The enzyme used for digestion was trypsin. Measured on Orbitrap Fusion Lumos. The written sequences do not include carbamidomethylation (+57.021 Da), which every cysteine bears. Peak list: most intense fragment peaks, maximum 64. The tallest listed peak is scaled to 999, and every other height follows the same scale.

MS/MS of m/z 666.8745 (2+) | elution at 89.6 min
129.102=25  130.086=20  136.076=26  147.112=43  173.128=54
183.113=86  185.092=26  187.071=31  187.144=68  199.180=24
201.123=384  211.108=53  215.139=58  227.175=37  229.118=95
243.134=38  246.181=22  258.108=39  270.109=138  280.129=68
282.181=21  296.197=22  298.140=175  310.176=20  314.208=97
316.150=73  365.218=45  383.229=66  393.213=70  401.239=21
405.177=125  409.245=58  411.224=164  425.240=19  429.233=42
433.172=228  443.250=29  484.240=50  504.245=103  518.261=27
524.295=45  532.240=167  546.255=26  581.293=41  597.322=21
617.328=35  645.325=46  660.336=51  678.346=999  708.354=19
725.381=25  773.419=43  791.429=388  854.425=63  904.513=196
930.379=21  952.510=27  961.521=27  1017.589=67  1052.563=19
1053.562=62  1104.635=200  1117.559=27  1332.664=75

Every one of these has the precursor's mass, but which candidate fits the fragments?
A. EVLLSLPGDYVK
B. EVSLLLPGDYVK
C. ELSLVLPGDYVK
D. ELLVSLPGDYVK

The peptide is EVSLLLPGDYVK (B). Matched b and y ions per candidate: 8 for A, 12 for B, 8 for C and 7 for D.

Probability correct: 99%
Peak labels:
y6: 678.346
y7: 791.429
a2: 201.123
internal PGDY: 433.172
y10: 1104.635
y8: 904.513
b3-H2O: 298.140
internal PGDYV: 532.240
b4-H2O: 411.224
internal PGD: 270.109
internal SLL: 314.208
b2: 229.118
b3: 316.150
y9: 1017.589
y3: 409.245
b2-H2O: 211.108
y6-H2O: 660.336
y1: 147.112
y7-H2O: 773.419
b4: 429.233
y5: 581.293
internal LL: 227.175
imm. Y: 136.076
y1-H2O: 129.102
internal LL-CO: 199.180
internal SLL-H2O: 296.197
y2: 246.181
a4: 401.239
y1-NH3: 130.086
Likely co-fragmented peptide: ELTTEIDNNIEQISSYK, 3+, precursor 666.33. Ions: b2 243.134, y2 310.176, y4 484.240, y5 597.322, y6 725.381, y7 854.425